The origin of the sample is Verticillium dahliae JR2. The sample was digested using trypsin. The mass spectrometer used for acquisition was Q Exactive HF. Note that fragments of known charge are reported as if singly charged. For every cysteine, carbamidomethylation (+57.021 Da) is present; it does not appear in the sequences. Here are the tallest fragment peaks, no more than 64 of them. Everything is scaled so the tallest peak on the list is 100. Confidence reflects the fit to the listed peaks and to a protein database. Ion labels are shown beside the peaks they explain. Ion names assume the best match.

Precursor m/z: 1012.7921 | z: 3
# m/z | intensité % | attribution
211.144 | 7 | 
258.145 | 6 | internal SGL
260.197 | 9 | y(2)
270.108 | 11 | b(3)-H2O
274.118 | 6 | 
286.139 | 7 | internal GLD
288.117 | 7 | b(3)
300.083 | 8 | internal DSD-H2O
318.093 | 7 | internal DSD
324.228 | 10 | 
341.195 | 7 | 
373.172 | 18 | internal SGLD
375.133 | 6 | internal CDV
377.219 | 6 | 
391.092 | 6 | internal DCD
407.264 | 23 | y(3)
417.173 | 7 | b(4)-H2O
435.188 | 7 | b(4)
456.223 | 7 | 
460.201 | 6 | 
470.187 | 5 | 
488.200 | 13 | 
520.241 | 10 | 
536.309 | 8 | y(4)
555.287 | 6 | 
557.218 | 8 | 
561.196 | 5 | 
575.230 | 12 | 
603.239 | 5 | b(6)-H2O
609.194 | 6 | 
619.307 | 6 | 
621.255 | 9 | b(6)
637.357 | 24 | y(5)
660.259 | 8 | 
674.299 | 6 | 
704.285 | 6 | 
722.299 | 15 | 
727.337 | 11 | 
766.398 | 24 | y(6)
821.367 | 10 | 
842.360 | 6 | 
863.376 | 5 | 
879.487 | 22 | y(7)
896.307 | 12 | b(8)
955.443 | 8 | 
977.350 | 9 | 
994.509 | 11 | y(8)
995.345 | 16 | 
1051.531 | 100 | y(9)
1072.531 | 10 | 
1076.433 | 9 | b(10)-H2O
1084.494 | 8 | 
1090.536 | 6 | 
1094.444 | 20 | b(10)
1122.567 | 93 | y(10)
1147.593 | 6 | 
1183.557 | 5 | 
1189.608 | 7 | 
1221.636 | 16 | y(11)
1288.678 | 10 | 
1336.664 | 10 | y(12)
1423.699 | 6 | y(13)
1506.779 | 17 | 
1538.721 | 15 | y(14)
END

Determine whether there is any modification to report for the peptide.
No modifications to list.

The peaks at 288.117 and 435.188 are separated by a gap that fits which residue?
The interval measures 147.071 and matches phenylalanine (F), residue mass 147.068.

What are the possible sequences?
1) ASEFADCDVVFSGLDSDVAGDIETEFLK (99%)

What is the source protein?
Aspartate-semialdehyde dehydrogenase (VDGE_02459, A0A2J8EDF1), residues 73 to 100 (not unique: other genes encoding it, 1).

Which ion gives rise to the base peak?
The peak at m/z 1051.531 is assigned to y(9), which represents the last 9 residues (GDIETEFLK), charge 1+.

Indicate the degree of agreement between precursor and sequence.
Calc. m/z 1012.7937, error -1.6 ppm.

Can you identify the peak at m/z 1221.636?
The peak at m/z 1221.636 is the ion y(11), which here means the last 11 residues (VAGDIETEFLK), charge 1+.